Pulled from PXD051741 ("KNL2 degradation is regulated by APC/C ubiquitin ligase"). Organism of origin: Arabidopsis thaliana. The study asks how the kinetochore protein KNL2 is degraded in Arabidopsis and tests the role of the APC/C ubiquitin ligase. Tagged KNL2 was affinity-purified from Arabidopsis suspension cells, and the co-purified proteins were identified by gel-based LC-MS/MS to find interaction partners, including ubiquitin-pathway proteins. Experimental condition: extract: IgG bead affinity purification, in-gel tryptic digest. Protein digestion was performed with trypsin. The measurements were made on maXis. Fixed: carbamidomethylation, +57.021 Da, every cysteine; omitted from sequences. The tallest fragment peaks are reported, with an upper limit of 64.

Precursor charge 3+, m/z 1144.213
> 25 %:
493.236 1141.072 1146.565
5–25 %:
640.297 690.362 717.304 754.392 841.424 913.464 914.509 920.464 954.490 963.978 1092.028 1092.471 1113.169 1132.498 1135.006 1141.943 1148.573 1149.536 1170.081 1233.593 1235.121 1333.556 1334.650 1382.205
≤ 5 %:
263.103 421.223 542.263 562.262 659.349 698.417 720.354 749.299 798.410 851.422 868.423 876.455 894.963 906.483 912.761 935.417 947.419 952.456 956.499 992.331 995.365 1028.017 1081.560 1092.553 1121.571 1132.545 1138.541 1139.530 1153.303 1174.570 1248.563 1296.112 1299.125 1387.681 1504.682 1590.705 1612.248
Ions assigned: 493.236 is y5+, 640.297 is y6+, 749.299 is b8+, 754.392 is y14++, 868.423 is y17-NH3++, 920.464 is y18++, 963.978 is y19++, 1028.017 is y20++, 1081.560 is y10+, 1092.028 is y21++, 1092.471 is b11+, 1132.545 is y22-H2O++, 1138.541 is prec-NH3+++, 1170.081 is y23++, 1248.563 is b13+, 1504.682 is b15+
Call: TEDSGTSATLEGVQQSSGTSGQQLLQSLFSGSSR
Posterior probability: 0.90
Also possible: none found
PTMs: none
Molecular formula: C139H228N42O59
Backbone bonds with an ion: 10 of 33
Order taken from the database: T1-A8, T9-E11, G12-V13, S17-S20, G21-L24, L25-L28, S30-R34